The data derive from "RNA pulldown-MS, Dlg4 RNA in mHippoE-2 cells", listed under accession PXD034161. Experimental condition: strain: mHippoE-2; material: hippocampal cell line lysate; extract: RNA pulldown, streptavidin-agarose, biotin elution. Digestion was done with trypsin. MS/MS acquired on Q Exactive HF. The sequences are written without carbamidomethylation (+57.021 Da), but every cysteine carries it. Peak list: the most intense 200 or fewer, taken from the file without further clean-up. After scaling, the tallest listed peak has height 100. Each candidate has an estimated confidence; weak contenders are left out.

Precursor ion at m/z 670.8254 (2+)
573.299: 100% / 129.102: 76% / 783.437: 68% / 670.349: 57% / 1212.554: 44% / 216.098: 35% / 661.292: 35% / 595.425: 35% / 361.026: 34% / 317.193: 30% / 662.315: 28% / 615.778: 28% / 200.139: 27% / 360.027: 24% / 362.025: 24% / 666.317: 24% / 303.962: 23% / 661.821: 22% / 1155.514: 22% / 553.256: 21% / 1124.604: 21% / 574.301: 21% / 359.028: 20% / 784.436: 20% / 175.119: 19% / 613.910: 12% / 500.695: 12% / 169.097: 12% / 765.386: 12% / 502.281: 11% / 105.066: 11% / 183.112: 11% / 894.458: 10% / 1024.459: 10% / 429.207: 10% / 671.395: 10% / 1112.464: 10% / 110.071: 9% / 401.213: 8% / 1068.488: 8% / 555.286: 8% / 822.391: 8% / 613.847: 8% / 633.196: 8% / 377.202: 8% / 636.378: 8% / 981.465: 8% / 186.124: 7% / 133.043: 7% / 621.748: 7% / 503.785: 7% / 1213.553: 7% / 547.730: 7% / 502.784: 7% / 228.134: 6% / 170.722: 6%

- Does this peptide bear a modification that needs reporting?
  Modifications to report: none.

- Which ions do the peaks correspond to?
  169.097  b2-NH3
175.119  y1
186.124  b2
317.193  y3
429.207  b5-H2O
661.821  p-H2O²⁺
662.315  p-NH3²⁺
666.317  y6
765.386  y7
822.391  b8
981.465  y9
1024.459  b10
1068.488  y10
1155.514  y11
1212.554  y12
1213.553  y12 13C

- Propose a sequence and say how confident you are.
  KGSSSEVFSDAAR
Conf.: confident, 99%

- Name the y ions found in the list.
  y1, y3, y6, y7, y9, y10, y11 and y12.

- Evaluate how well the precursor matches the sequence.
  The m/z calculates to 670.8257, so the error is -0.4 ppm.

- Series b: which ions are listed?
  b2, b8 and b10.

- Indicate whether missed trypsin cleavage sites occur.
  The peptide has 1, after K1.